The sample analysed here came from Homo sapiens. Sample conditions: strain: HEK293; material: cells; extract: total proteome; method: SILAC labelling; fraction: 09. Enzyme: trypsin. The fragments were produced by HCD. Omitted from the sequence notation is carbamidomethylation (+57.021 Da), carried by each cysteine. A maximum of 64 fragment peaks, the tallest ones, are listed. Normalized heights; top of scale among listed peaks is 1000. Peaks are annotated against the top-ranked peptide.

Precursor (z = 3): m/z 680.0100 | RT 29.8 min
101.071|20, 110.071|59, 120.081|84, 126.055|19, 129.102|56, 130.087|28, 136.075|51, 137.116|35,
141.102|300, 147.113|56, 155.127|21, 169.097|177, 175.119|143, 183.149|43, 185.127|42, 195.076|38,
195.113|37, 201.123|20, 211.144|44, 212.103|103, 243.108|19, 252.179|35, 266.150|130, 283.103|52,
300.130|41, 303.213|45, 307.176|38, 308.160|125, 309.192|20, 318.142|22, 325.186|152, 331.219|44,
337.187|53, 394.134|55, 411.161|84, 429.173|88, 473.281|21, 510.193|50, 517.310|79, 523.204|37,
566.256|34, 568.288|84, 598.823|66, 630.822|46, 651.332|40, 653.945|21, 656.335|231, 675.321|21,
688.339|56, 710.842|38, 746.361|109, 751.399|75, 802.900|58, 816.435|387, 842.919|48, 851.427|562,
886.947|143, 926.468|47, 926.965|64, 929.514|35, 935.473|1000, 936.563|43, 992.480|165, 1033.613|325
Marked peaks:
ion	m/z
y1 +R	175.119
y2 +R	331.219
y12^2+	675.321
y13^2+ +A	710.842
y14^2+ +A	746.361
y15^2+ +L	802.900
y16^2+ +P	851.427
y17^2+ +A	886.947
y18^2+ +P	935.473
y19^3+ +P	656.335
b2 +AP	169.097
b3 +P	266.150
b4 +A	337.187
y16-NH3^2+	842.919
y18-H2O^2+	926.468
y18-NH3^2+	926.965
a2	141.102
a4	309.192
int PL-CO	183.149
int LA	185.127
int PP	195.113
int VT	201.123
int PL	211.144
Top hit: APPAPLAASEVTNSNSAERR (confidence 0.90)
Formula: C84H140N28O31
Calculated monoisotopic mass: 2037.0239 Da
Precursor error: -7.7 ppm
Explained intensity: 54%
Backbone bonds with an ion: 10 of 19
Order not shown by the fragments: S9-E18